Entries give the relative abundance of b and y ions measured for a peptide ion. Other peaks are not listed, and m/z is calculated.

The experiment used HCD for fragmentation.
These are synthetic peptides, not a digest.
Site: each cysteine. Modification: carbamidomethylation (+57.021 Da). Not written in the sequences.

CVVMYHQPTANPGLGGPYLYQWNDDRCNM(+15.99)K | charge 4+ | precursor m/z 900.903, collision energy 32
#1 260.106 [100] = b2
#2 1016.936 [76] = y16(2+)
#3 918.396 [52] = b7
#4 1150.515 [52] = y19(2+)
#5 359.175 [49] = b3
#6 767.346 [43] = y19(3+)
#7 1301.577 [39] = b11
#8 659.286 [39] = y15(3+)
#9 959.914 [32] = y14(2+)
#10 988.425 [28] = y15(2+)
#11 1101.988 [24] = y18(2+)
#12 651.292 [24] = b11(2+)
#13 839.350 [21] = y6
#14 790.337 [20] = b6
#15 1187.534 [20] = b10
#16 773.314 [20] = y11(2+)
#17 724.323 [20] = y5
#18 1254.499 [20] = y9
#19 1073.478 [17] = y17(2+)
#20 829.856 [17] = y12(2+)
#21 1068.420 [13] = y8
#22 1342.105 [12] = y23(2+)
#23 728.329 [9] = b13(2+)
#24 490.215 [9] = b4
#25 147.113 [9] = y1
#26 362.665 [9] = y5(2+)
#27 640.279 [7] = y14(3+)
#28 459.702 [7] = b7(2+)
#29 653.279 [6] = b5
#30 294.148 [6] = y2
#31 627.753 [6] = y9(2+)
#32 558.752 [5] = b9(2+)
#33 594.270 [5] = b10(2+)
#34 1110.024 [5] = b20(2+)
#35 420.179 [5] = y6(2+)
#36 813.382 [5] = b15(2+)
#37 1081.479 [4] = y27(3+)

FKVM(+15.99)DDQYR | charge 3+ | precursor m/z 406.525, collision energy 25
#1 535.750 [100] = y8(2+)
#2 338.182 [83] = y2
#3 466.241 [69] = y3
#4 696.295 [28] = y5
#5 175.119 [24] = y1
#6 581.268 [23] = y4
#7 376.668 [20] = b6(2+)
#8 276.171 [18] = b2
#9 471.703 [16] = y7(2+)
#10 637.301 [11] = b5
#11 375.239 [10] = b3
#12 522.274 [9] = b4
#13 319.154 [9] = b5(2+)
#14 752.328 [8] = b6
#15 843.330 [7] = y6
#16 422.169 [6] = y6(2+)
#17 261.641 [5] = b4(2+)
#18 291.138 [3] = y4(2+)
#19 942.399 [2] = y7
#20 233.624 [2] = y3(2+)
#21 440.697 [2] = b7(2+)
#22 348.651 [2] = y5(2+)
#23 169.595 [2] = y2(2+)
#24 880.387 [2] = b7

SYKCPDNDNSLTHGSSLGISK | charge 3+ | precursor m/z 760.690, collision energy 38
#1 234.145 [100] = y2
#2 539.228 [53] = b4
#3 147.113 [46] = y1
#4 748.420 [37] = y8
#5 404.250 [33] = y4
#6 885.479 [30] = y9
#7 986.527 [28] = y10
#8 1395.584 [15] = b12
#9 517.334 [14] = y5
#10 691.398 [12] = y7
#11 347.229 [11] = y3
#12 604.366 [11] = y6
#13 251.103 [9] = b2
#14 1099.611 [9] = y11
#15 443.243 [8] = y9(2+)
#16 1186.643 [7] = y12

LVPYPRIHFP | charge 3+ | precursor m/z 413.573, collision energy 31
#1 766.436 [100] = y6
#2 116.071 [59] = y1
#3 263.139 [30] = y2
#4 213.160 [28] = b2
#5 929.499 [26] = y7
#6 669.383 [18] = y5
#7 513.780 [17] = y8(2+)
#8 465.253 [12] = y7(2+)
#9 383.722 [9] = y6(2+)
#10 400.198 [3] = y3
#11 257.145 [2] = y4(2+)

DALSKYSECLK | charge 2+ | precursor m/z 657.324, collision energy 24
#1 799.365 [100] = y6
#2 599.810 [85] = y10(2+)
#3 564.292 [79] = y9(2+)
#4 1014.492 [71] = y8
#5 507.750 [58] = y8(2+)
#6 636.302 [40] = y5
#7 387.187 [37] = b4
#8 300.155 [37] = b3
#9 927.460 [36] = y7
#10 187.071 [29] = b2
#11 420.228 [26] = y3
#12 147.113 [25] = y1
#13 678.346 [19] = b6
#14 894.420 [16] = b8
#15 1167.535 [14] = b10
#16 1054.451 [12] = b9
#17 260.197 [11] = y2
#18 464.234 [11] = y7(2+)
#19 515.282 [9] = b5
#20 549.270 [9] = y4
#21 765.378 [5] = b7

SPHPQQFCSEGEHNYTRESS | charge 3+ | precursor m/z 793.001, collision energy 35
#1 856.380 [100] = y7
#2 322.151 [61] = b3
#3 742.337 [56] = y6
#4 993.438 [54] = y8
#5 1179.503 [36] = y10
#6 497.223 [32] = y8(2+)
#7 579.273 [29] = y5
#8 274.135 [21] = b5(2+)
#9 1555.608 [20] = y13
#10 1395.577 [18] = y12
#11 478.226 [15] = y4
#12 1028.427 [15] = y17(2+)
#13 1028.440 [15] = b17(2+)
#14 1308.545 [14] = y11
#15 185.092 [13] = b2
#16 1702.676 [12] = y14
#17 590.255 [10] = y10(2+)
#18 675.321 [10] = b6
#19 1122.481 [9] = y9
#20 778.308 [9] = y13(2+)
#21 851.842 [7] = y14(2+)
#22 915.871 [7] = y15(2+)
#23 1830.735 [6] = y15
#24 193.082 [5] = y2
#25 698.292 [5] = y12(2+)
#26 1384.559 [5] = b12
#27 106.050 [1] = y1

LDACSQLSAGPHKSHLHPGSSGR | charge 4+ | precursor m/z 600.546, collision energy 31
#1 647.333 [100] = y19(3+)
#2 724.356 [73] = y21(3+)
#3 229.118 [51] = b2
#4 762.698 [51] = y22(3+)
#5 560.279 [47] = y6
#6 700.677 [46] = y20(3+)
#7 806.409 [41] = y16(2+)
#8 575.636 [24] = y17(3+)
#9 862.951 [18] = y17(2+)
#10 727.374 [17] = y14(2+)
#11 537.941 [16] = y16(3+)
#12 618.322 [16] = y18(3+)
#13 300.155 [14] = b3
#14 762.893 [13] = y15(2+)
#15 970.496 [13] = y19(2+)
#16 697.338 [13] = y7
#17 280.643 [12] = y6(2+)
#18 349.172 [9] = y7(2+)
#19 517.760 [5] = y10(2+)
#20 485.252 [5] = y14(3+)
#21 650.337 [5] = y12(2+)
#22 474.244 [5] = y9(2+)
#23 683.333 [5] = b13(2+)
#24 460.186 [3] = b4
#25 466.245 [3] = y13(3+)

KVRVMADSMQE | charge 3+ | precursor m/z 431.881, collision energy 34
#1 148.060 [100] = y1
#2 444.242 [55] = b8(2+)
#3 887.477 [24] = b8
#4 400.726 [20] = b7(2+)
#5 800.445 [16] = b7
#6 343.213 [8] = b6(2+)
#7 509.762 [7] = b9(2+)
#8 685.418 [5] = b6
#9 1018.517 [4] = b9
#10 228.171 [4] = b2
#11 614.381 [4] = b5
#12 276.119 [3] = y2
#13 384.272 [3] = b3
#14 307.694 [2] = b5(2+)
#15 483.340 [2] = b4
#16 573.792 [1] = b10(2+)

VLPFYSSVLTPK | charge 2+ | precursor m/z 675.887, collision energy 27
#1 569.811 [100] = y10(2+)
#2 1138.614 [15] = y10
#3 894.493 [11] = y8
#4 213.160 [6] = b2
#5 244.166 [4] = y2
#6 731.430 [4] = y7
#7 1041.562 [4] = y9
#8 626.353 [3] = y11(2+)
#9 345.213 [3] = y3
#10 644.398 [2] = y6
#11 458.297 [1] = y4
#12 794.408 [1] = b7
#13 557.366 [1] = y5
#14 310.213 [1] = b3
#15 521.284 [1] = y9(2+)
#16 147.113 [1] = y1
#17 620.344 [1] = b5
#18 1006.561 [1] = b9
#19 893.477 [1] = b8
#20 457.281 [1] = b4
#21 1107.609 [1] = b10
#22 447.750 [1] = y8(2+)
#23 1251.698 [1] = y11

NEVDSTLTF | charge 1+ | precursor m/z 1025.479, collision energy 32
#1 244.093 [100] = b2
#2 343.161 [56] = b3
#3 458.188 [33] = b4
#4 267.134 [12] = y2
#5 545.220 [5] = b5
#6 646.268 [3] = b6
#7 759.352 [2] = b7
#8 166.086 [1] = y1

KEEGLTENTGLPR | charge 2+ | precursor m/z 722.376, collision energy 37
#1 1186.606 [100] = y11
#2 887.458 [85] = y8
#3 1057.564 [83] = y10
#4 1315.649 [77] = y12
#5 657.368 [38] = y6
#6 272.172 [34] = y2
#7 786.410 [34] = y7
#8 1000.542 [26] = y9
#9 442.277 [15] = y4
#10 258.145 [15] = b2
#11 175.119 [13] = y1
#12 543.325 [13] = y5
#13 387.187 [12] = b3
#14 557.293 [8] = b5
#15 444.209 [5] = b4
#16 385.256 [4] = y3
#17 1059.495 [3] = b10

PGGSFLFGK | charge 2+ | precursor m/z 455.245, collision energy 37
#1 204.134 [100] = y2
#2 351.203 [73] = y3
#3 147.113 [72] = y1
#4 155.081 [34] = b2
#5 812.430 [32] = y8
#6 212.103 [28] = b3
#7 446.203 [25] = b5
#8 464.287 [22] = y4
#9 299.135 [15] = b4